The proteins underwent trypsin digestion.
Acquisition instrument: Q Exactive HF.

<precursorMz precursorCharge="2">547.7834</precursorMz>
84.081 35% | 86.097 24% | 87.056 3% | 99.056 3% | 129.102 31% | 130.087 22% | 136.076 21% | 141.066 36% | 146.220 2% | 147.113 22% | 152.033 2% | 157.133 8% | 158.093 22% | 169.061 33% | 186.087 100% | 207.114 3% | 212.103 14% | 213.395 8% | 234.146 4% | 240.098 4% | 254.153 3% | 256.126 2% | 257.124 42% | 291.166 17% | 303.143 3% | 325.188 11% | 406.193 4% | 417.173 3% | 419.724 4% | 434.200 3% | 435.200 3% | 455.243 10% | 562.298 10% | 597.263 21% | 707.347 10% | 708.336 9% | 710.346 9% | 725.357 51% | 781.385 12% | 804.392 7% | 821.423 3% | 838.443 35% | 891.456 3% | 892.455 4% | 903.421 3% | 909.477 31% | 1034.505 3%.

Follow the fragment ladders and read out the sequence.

The neutral mass is 1093.552 Da for the 2+ precursor at m/z 547.7834.

y ladder, read from the C-terminal end, beginning with water plus a proton (19.018):
y1 147.113: +128.095 = K
y2 234.146: +87.033 = S
y3 291.166: +57.020 = G
y4 406.193: +115.027 = D
y5 562.298: +156.105 = R
y6 725.357: +163.059 = Y
y7 838.443: +113.086 = L/I
y8 909.477: +71.034 = A
What is left from the last y ion to MH+: 185.08 = maybe A + N, or G + Q; order not shown

Series: b; read from: N-terminus; start: a proton (1.007):
b2 186.087: +185.080 = maybe A + N, or G + Q; order not shown
b3 257.124: +71.037 = A

So far the sequence reads [gap 185.080]ALYRDGSK, with masses in place of the unread parts. Read L as L or I.

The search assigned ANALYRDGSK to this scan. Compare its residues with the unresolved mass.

185.080 Da is AN, whose residues add up to 185.080.
Total: 1093.552 Da calculated, 1093.552 Da from the precursor.

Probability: 0.99
Marked peaks:
  147.113 y1
  234.146 y2
  291.166 y3
  406.193 y4
  562.298 y5
  725.357 y6
  838.443 y7
  419.724 y7++
  909.477 y8
  455.243 y8++
  186.087 b2
  257.124 b3
  129.102 y1-H2O
  130.087 y1-NH3
  707.347 y6-H2O
  708.336 y6-NH3
  892.455 y8-NH3
  169.061 b2-NH3
  240.098 b3-NH3
  158.093 a2
  435.200 internal-YRD
  84.081 imm. K-NH3
  86.097 imm. L/I
  87.056 imm. N
  136.076 imm. Y